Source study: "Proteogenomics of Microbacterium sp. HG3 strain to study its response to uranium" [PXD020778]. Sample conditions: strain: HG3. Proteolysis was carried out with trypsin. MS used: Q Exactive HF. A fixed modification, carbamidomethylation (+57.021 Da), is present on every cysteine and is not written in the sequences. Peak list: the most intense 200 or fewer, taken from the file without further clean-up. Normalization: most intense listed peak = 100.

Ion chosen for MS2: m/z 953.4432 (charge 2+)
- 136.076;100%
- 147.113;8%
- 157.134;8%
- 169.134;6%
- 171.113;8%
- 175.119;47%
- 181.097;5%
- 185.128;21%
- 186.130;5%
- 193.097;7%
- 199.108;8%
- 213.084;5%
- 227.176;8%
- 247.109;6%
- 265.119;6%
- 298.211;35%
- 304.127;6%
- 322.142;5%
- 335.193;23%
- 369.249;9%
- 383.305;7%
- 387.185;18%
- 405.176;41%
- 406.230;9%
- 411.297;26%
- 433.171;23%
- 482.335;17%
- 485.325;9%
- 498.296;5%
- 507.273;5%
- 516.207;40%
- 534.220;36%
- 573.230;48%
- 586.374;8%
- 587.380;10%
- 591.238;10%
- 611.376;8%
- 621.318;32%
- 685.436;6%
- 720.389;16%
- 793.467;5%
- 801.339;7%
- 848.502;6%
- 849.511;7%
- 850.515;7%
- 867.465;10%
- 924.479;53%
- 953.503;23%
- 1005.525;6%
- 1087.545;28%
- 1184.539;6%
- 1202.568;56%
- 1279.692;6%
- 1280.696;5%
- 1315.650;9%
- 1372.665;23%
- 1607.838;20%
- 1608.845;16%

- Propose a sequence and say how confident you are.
  (-17.03)-QTGYTGLDYGFVNTASTK, 99%

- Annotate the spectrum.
    147.11 y(1)
  335.19 y(3)
  406.23 y(4)
  507.27 y(5)
  621.32 y(6)
  720.39 y(7)
  867.47 y(8)
  924.48 y(9)
  1087.55 y(10)
  1202.57 y(11)
  1315.65 y(12)
  1372.67 y(13)
  213.08 b(2)
  433.17 b(4)
  534.22 b(5)
  591.24 b(6)
  1184.54 y(11)-H2O
  516.21 b(5)-H2O
  573.23 b(6)-H2O
  801.34 b(8)-H2O
  405.18 a(4)
  171.11 internal-GL
  247.11 internal-YT-H2O
  265.12 internal-YT
  387.19 internal-TGLD
  136.08 imm Y

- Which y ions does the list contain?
  y1, y3, y4, y5, y6, y7, y8, y9, y10, y11, y12 and y13.

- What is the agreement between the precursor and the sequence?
  Expected m/z 953.4469; deviation -3.9 ppm.